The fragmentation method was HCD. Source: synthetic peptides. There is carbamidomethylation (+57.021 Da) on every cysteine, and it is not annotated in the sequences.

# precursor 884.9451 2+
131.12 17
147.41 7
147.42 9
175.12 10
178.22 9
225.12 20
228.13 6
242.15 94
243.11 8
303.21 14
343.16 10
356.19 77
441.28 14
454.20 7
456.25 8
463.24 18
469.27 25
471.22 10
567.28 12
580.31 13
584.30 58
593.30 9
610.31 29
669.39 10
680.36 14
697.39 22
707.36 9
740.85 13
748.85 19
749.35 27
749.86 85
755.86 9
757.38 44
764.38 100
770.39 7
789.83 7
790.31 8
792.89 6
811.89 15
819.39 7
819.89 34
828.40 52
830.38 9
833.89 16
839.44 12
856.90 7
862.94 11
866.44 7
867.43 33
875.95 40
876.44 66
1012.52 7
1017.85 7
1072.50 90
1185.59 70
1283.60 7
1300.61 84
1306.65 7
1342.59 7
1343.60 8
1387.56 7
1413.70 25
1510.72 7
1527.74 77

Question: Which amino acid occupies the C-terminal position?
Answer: Lysine (K)

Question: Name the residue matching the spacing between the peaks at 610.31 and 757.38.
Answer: Taking the difference yields 147.07, in agreement with phenylalanine (F), residue mass 147.07.

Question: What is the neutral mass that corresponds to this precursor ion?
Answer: Using (m/z − 1.00728) × 2, the mass is 1767.876 Da.

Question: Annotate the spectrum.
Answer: 303.21 y2, 463.24 y3, 610.31 y4, 757.38 y5, 1072.50 y7, 1185.59 y8, 593.30 y8^2, 1300.61 y9, 1413.70 y10, 707.36 y10^2, 1527.74 y11, 764.38 y11^2, 828.40 y12^2, 242.15 b2, 356.19 b3, 469.27 b4, 584.30 b5, 697.39 b6, 1012.52 b8, 1306.65 b10, 811.89 b12^2, 1283.60 y9-NH3, 1510.72 y11-NH3, 755.86 y11-NH3^2, 819.39 y12-H2O^2, 819.89 y12-NH3^2, 225.12 b2-NH3, 567.28 b5-NH3, 680.36 b6-NH3, 866.44 b7-NH3, 441.28 a4, 669.39 a6, 875.95 prec-H2O^2, 228.13 internal-NL, 243.11 internal-QN, 343.16 internal-NLD, 456.25 internal-NLDL, 471.22 internal-QNLD, 876.44 prec-H2O^2 M+1

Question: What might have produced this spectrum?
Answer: IQNLDLWEFFCRK
Certainty: 0.99

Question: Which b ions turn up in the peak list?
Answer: b2, b3, b4, b5, b6, b8, b10 and b12.